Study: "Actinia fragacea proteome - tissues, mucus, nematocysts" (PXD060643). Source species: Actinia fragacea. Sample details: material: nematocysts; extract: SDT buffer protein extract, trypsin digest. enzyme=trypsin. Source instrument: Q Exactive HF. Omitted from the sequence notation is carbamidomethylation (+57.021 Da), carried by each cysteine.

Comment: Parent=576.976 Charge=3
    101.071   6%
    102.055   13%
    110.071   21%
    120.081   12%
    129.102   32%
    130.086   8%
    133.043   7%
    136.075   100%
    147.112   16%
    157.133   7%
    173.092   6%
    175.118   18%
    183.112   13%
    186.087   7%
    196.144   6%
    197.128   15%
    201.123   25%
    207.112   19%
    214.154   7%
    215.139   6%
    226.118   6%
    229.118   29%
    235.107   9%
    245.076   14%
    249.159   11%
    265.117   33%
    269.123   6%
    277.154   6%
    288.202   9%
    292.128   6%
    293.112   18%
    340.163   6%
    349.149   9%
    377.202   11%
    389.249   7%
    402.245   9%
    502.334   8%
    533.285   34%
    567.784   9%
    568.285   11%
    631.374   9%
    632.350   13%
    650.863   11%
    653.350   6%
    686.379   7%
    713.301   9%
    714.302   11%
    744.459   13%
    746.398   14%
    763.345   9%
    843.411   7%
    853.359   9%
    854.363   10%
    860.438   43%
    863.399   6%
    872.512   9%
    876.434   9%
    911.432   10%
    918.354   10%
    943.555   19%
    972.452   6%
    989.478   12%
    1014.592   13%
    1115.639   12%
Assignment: LDEAGGATAAQLELNKK (confident, 99%)
Modifications: none; Formula: C73H125N21O27; Calculated mass: 1727.9054 Da; Share of listed intensity explained: 28%; Cleavages seen: 12 of 16; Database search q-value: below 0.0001; Protein match: Myosin heavy chain, striated muscle-like isoform X1 (LOC116299520, A0A6P8IE54); Protein positions: 1140-1156; Residues the ladder does not order: L1-D2, G5-A7, N15-K16
Fragment matches:
m/z 147.112: y1
m/z 389.249: y3
m/z 502.334: y4
m/z 631.374: y5
m/z 744.459: y6
m/z 872.512: y7
m/z 943.555: y8
m/z 1014.592: y9
m/z 1115.639: y10
m/z 650.863: y13 2+
m/z 686.379: y14 2+
m/z 229.118: b2
m/z 129.102: y1-H2O
m/z 130.086: y1-NH3
m/z 201.123: a2
m/z 186.087: internal AGG
m/z 101.071: imm Q
m/z 102.055: imm E